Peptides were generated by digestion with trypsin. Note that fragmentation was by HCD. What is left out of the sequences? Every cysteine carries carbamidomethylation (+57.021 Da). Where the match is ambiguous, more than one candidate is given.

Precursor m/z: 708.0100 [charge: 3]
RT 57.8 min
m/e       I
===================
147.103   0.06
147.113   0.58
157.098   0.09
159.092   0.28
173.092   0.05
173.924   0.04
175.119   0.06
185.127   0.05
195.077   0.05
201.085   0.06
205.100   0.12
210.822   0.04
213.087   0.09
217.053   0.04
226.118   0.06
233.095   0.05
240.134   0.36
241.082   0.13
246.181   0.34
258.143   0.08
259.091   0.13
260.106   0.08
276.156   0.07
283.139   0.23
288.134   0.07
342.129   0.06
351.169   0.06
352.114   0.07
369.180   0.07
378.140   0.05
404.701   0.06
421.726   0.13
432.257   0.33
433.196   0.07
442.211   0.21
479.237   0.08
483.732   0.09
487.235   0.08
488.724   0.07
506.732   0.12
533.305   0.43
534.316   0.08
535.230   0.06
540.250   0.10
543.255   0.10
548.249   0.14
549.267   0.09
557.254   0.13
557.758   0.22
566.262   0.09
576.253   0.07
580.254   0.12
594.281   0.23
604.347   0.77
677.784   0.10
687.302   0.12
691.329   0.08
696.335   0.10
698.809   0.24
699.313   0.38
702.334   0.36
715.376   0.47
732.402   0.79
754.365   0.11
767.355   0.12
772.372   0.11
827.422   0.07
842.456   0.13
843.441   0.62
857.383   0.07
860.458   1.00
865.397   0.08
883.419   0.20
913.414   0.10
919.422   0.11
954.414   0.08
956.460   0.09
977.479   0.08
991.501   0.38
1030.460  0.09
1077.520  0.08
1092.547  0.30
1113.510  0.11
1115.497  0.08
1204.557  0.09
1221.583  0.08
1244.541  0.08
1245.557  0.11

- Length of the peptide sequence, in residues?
  It has 17 residues.

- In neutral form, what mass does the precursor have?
  Using (m/z − 1.00728) × 3, the mass is 2121.008 Da.

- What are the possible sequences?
  EKKQEEEETMQQATWVK
Confidence: very strong
Runners-up: none close

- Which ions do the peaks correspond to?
  y7 860.458, y6 732.402, y5 604.347, y7-17 843.441, y1 147.113, y6-17 715.376, y4 533.305, y8 991.501, b2-18 240.134, p-17^3+ 702.334, y2 246.181, y3 432.257, y9 1092.547, Imm-W 159.092, b7-18^2+ 442.211, b7-18 883.419, b9-18^2+ 557.254, y7-18 842.456, internal EE-18 241.082, y7-18^2+ 421.726, internal EE 259.091, b8-18^2+ 506.732, b11-17^2+ 687.302, internal TM-28 205.100, b6-18 754.365, b9-18 1113.510, b6 772.372, b9^2+ 566.262, b8 1030.460, y10-17 1204.557, b2 258.143, b10-18 1244.541, internal MQ 260.106, y10 1221.583, internal TW 288.134, internal AT 173.092, internal TM 233.095

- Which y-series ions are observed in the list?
  y1, y2, y3, y4, y5, y6, y7, y8, y9 and y10.